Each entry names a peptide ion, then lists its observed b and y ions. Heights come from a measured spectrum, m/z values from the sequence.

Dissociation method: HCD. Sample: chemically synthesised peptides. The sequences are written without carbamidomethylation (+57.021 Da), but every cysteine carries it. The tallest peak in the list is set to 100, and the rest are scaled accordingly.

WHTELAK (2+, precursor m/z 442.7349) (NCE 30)
147.113 82 y1
218.150 37 y2
324.146 90 b2
331.234 23 y3
349.695 100 y6++
460.277 12 y4
554.236 12 b4
561.324 99 y5
667.320 13 b5
698.383 62 y6
738.357 11 b6

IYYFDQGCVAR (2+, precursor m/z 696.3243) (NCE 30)
175.119 6 y1
246.156 8 y2
277.155 57 b2
345.224 4 y3
440.218 12 b3
476.719 4 y8++
505.255 5 y4
558.251 7 y9++
562.277 28 y5
639.782 2 y10++
690.335 38 y6
805.362 63 y7
952.431 81 y8
1115.494 100 y9
1278.557 14 y10

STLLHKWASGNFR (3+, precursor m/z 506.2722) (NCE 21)
175.119 4 y1
189.087 22 b2
290.646 5 y5++
302.171 12 b3
326.164 1 y6++
415.255 5 b4
419.204 7 y7++
433.748 20 b7++
436.230 2 y3
469.266 31 b8++
483.251 21 y8++
493.252 14 y4
512.782 7 b9++
541.293 2 b10++
551.781 68 y9++
580.284 44 y5
608.323 67 y10++
651.321 43 y6
664.865 100 y11++
671.849 2 b12++
680.409 9 b6
715.389 7 y12++
837.400 11 y7
965.495 3 y8

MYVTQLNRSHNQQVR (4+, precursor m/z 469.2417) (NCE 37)
175.119 24 y1
274.187 4 y2
295.111 8 b2
391.207 2 y6++
402.246 6 y3
434.723 1 y7++
494.262 6 y12+++
512.773 5 y8++
530.305 8 y4
569.795 18 y9++
626.337 50 y10++
644.347 17 y5
690.366 44 y11++
740.890 100 y12++
781.406 9 y6
790.424 14 y13++
850.413 3 b7
868.438 10 y7

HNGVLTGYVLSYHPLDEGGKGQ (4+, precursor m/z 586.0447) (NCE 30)
147.076 20 y1
204.098 8 y2
252.109 8 b2
309.131 4 b3
311.669 4 b6++
332.193 5 y3
340.180 3 b7++
389.214 3 y4
408.199 32 b4
421.711 9 b8++
446.236 13 y5
450.725 6 y9++
467.565 2 y13+++
471.246 4 b9++
519.254 23 y10++
521.283 27 b5
575.278 9 y6
600.786 12 y11++
622.331 10 b6
644.302 69 y12++
678.349 2 y19+++
679.352 69 b7
690.305 8 y7
697.357 11 y20+++
700.844 100 y13++
735.371 1 y21+++
750.378 33 y14++
803.389 3 y8
831.910 5 y15++
842.416 53 b8
860.420 7 y16++
900.442 54 y9
910.944 2 y17++
941.484 17 b9
1037.501 5 y10
1287.596 2 y12

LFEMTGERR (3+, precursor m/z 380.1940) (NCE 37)
166.114 24 y2++
175.119 100 y1
259.146 5 y4++
261.160 4 b2
309.670 13 y5++
331.220 10 y2
375.190 29 y6++
439.711 24 y7++
513.245 17 y8++
517.284 6 y4
618.332 11 y5
749.372 4 y6
878.415 1 y7

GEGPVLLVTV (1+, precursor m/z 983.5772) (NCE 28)
187.071 4 b2
219.134 7 y2
244.093 5 b3
318.202 6 y3
341.146 6 b4
431.286 5 y4
440.214 18 b5
544.370 13 y5
553.298 64 b6
666.382 100 b7
765.451 97 b8
797.513 7 y8
866.498 32 b9

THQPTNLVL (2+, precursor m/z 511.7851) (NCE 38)
132.102 20 y1
231.170 14 y2
239.114 58 b2
283.140 3 b5++
340.162 4 b6++
367.172 100 b3
396.704 7 b7++
565.273 8 b5
679.316 67 b6
792.400 41 b7

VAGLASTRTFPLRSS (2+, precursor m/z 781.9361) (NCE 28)
171.113 13 b2
193.082 4 y2
228.134 30 b3
341.218 12 b4
349.183 7 y3
412.255 8 b5
559.320 27 y5
576.312 8 y10++
668.373 10 y12++
685.899 100 b13++
696.883 11 y13++
706.388 13 y6
729.415 59 b14++
732.402 8 y14++
756.436 9 b8
807.436 27 y7
857.484 10 b9
1004.552 29 b10
1214.689 10 b12

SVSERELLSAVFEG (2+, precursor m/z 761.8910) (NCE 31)
187.108 8 b2
205.082 17 y2
352.150 40 y3
401.209 2 b7++
451.219 4 y4
457.751 5 b8++
501.267 8 b9++
536.785 13 b10++
559.283 4 b5
586.320 7 b11++
688.326 4 b6
722.372 2 y7
801.410 13 b7
914.494 25 b8
1001.526 13 b9
1072.563 81 b10
1171.632 100 b11
1318.700 24 b12
1336.674 3 y12

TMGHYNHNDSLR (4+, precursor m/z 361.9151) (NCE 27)
175.119 64 y1
288.203 28 y2
371.186 65 y6++
375.235 72 y3
385.848 26 y9+++
404.855 47 y10+++
428.207 26 y7++
448.535 51 y11+++
490.262 82 y4
509.739 23 y8++
604.305 100 y5
606.779 62 y10++
741.364 24 y6
855.407 28 y7
1018.470 20 y8

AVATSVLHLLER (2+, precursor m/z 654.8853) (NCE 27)
171.113 30 b2
175.119 9 y1
242.150 17 b3
304.162 7 y2
343.198 11 b4
390.740 2 y6++
417.246 11 y3
430.230 6 b5
440.274 3 y7++
483.790 11 y8++
529.298 7 b6
530.330 17 y4
534.314 41 y9++
569.833 100 y10++
619.367 14 y11++
642.382 4 b7
667.389 49 y5
779.441 7 b8
780.473 45 y6
879.541 17 y7
892.525 6 b9
966.573 29 y8
1005.609 3 b10
1067.621 20 y9
1134.652 4 b11
1138.658 28 y10